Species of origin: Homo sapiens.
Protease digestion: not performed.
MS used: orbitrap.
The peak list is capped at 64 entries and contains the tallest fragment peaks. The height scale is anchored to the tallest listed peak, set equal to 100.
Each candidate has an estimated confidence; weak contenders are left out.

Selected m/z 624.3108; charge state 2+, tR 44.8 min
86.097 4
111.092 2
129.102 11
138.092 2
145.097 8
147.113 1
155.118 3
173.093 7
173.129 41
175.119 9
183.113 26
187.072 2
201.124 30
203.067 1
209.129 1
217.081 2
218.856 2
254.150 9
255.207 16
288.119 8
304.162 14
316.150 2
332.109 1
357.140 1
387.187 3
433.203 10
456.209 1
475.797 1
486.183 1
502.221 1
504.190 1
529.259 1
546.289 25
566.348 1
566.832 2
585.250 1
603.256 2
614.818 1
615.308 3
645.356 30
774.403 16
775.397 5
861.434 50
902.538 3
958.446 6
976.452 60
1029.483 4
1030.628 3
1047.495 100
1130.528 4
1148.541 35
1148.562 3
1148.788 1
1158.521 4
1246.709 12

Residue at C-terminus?
Arginine (R).

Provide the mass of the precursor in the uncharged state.
It comes to 1246.607 Da, via (m/z − 1.00728) × 2.

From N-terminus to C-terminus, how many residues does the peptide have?
A total of 11 residues.

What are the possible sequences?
{"VTADSEVLEER": "99%"}

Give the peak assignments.
| m/z | ion |
|---|---|
| 86.097 | immonium L/I |
| 145.097 | TA-CO internal |
| 173.093 | TA internal |
| 173.129 | a2 |
| 175.119 | y1 |
| 183.113 | b2-H2O |
| 187.072 | AD internal |
| 201.124 | b2 |
| 203.067 | DS internal |
| 217.081 | SE internal |
| 254.150 | b3-H2O |
| 288.119 | TAD internal |
| 304.162 | y2 |
| 316.150 | SEV internal |
| 332.109 | DSE internal |
| 387.187 | b4 |
| 433.203 | y3 |
| 456.209 | b5-H2O |
| 529.259 | y4-NH3 |
| 546.289 | y4 |
| 585.250 | b6-H2O |
| 603.256 | b6 |
| 615.308 | p-H2O++ |
| 645.356 | y5 |
| 774.403 | y6 |
| 861.434 | y7 |
| 958.446 | y8-H2O |
| 976.452 | y8 |
| 1029.483 | y9-H2O |
| 1047.495 | y9 |
| 1130.528 | y10-H2O |
| 1148.541 | y10 |

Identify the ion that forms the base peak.
The peak at m/z 1047.495 is assigned to y9, which represents the last 9 residues (ADSEVLEER), charge 1+.

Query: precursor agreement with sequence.
Calculated m/z 624.3093 implies an error of +2.4 ppm.

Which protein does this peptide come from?
Complex I assembly factor TIMMDC1, mitochondrial (TIMMDC1, Q9NPL8), residues 28 to 38.